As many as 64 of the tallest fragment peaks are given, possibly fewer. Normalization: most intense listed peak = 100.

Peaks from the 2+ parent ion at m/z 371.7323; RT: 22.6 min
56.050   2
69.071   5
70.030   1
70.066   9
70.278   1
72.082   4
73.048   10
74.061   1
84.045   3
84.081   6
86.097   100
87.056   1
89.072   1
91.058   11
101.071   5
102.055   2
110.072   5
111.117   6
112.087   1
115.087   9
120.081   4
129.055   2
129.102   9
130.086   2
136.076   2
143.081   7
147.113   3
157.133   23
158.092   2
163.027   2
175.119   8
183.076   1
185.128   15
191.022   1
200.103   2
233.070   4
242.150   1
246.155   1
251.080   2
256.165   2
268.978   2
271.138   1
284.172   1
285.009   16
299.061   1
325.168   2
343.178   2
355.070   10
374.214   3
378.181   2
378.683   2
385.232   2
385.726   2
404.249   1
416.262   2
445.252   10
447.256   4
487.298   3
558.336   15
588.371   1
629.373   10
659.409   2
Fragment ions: 175.12 y1 | 246.16 y2 | 374.21 y3 | 445.25 y4 | 558.34 y5 | 629.37 y6 | 185.13 b2 | 158.09 y1-NH3 | 157.13 a2 | 200.10 internal AQ | 256.17 internal ALA | 271.14 internal AQA | 84.05 imm. Q-NH3 | 86.10 imm. L/I | 101.07 imm. Q | 112.09 imm. R-NH3
Peptide candidates:
1. IALAQAR - 0.99
Precursor mass error: +0.4 ppm
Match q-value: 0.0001
Protein: NADH dehydrogenase (Quinone) (Moth_1887, Q2RHA2)
Species: Moorella thermoacetica
Residues whose order the peaks leave open: none

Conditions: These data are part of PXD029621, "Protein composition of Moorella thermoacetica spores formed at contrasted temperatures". The sample was prepared from Moorella thermoacetica ATCC 39073. The enzyme used for digestion was trypsin. Instrument = Exactive Plus; fragmentation = HCD.